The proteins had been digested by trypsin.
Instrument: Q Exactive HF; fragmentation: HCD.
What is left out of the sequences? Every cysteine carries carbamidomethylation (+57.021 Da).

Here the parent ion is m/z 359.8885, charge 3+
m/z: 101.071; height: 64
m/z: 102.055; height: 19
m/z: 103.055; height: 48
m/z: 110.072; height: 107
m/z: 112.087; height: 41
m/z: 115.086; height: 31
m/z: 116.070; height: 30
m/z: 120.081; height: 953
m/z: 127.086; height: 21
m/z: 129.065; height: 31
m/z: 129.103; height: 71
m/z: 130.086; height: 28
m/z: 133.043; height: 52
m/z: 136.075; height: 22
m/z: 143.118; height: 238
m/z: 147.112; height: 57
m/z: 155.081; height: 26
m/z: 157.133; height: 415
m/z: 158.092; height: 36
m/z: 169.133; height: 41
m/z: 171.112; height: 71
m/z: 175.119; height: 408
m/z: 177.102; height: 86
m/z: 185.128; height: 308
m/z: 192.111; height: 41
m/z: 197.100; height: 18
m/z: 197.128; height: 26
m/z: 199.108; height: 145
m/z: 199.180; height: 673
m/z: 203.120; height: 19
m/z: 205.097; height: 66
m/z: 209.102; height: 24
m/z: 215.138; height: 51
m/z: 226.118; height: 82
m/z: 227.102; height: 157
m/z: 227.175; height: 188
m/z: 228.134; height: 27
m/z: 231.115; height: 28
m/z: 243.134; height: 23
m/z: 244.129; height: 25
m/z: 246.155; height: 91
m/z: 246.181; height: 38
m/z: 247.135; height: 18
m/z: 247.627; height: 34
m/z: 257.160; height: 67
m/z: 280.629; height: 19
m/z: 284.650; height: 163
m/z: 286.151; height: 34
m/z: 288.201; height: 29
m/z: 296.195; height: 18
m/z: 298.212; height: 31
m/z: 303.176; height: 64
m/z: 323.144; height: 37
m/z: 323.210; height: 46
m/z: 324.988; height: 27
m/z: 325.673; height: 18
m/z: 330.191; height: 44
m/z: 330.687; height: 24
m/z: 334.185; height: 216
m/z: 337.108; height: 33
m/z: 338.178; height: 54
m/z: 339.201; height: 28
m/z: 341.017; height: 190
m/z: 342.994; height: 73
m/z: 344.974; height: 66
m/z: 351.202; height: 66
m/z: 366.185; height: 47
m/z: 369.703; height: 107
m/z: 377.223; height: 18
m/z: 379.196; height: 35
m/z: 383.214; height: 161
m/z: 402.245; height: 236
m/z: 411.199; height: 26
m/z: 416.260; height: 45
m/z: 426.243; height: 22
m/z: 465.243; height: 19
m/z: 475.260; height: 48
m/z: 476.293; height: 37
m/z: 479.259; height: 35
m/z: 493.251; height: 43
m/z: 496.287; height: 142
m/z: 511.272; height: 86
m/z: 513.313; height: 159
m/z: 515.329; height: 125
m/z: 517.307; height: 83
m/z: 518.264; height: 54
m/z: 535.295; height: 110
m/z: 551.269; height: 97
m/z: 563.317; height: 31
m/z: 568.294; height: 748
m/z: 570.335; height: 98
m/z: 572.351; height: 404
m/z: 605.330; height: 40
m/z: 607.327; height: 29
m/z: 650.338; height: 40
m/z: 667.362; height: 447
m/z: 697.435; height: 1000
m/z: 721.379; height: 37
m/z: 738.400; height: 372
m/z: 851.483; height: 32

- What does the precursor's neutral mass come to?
  Using (m/z − 1.00728) × 3, the mass is 1076.644 Da.

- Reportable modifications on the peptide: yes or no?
  No.

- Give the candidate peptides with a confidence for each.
  1. IILAVGQHAR (99%)

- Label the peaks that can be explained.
  101.07: imm Q, 110.07: imm H, 112.09: imm R-NH3, 158.09: y1-NH3, 175.12: y1, 192.11: y3^2+, 199.18: a2, 227.18: b2, 228.13: internal AVG, 246.16: y2, 247.63: y4-NH3^2+, 284.65: y5^2+, 298.21: internal ILA, 323.14: internal GQH, 325.67: y6-NH3^2+, 334.19: y6^2+, 366.19: y3-NH3, 369.70: y7^2+, 383.21: y3, 426.24: y8^2+, 511.27: y4, 551.27: y5-NH3, 568.29: y5, 650.34: y6-NH3, 667.36: y6, 721.38: y7-NH3, 738.40: y7, 851.48: y8

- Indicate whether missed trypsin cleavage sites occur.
  None.

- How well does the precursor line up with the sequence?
  By calculation the m/z is 359.8891, which means an error of -1.7 ppm.